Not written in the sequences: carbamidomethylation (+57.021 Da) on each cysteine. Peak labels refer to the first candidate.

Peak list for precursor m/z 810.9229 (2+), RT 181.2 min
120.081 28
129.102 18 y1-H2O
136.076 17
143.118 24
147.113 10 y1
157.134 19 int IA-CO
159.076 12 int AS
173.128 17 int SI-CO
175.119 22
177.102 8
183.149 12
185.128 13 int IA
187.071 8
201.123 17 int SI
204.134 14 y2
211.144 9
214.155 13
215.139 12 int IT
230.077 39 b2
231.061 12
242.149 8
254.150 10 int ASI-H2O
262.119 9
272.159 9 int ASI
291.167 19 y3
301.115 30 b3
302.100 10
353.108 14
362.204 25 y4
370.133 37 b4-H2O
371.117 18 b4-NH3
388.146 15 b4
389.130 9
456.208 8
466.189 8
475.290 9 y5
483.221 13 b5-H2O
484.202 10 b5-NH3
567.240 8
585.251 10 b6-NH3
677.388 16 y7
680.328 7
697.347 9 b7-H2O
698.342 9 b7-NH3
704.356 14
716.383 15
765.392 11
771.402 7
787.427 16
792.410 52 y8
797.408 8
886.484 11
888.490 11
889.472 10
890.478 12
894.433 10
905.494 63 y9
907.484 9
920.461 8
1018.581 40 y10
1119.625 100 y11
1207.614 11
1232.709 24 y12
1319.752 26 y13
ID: DNASITLLDTTIASGK via the M+1 peak (prob. 80%) / DN[Deamidated]ASITLLDTTIASGK (prob. 5%)
Deamidation and a 13C precursor both add about 1 Da.

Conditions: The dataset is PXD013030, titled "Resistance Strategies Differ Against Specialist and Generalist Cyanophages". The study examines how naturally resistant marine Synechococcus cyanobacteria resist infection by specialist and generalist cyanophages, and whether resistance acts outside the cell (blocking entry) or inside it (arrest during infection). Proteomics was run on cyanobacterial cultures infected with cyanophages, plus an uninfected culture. Conditions of this sample: organism: Synechococcus; treatment: cyanophage infection. The proteins were cleaved with trypsin. Recorded with HCD fragmentation (instrument: Q Exactive).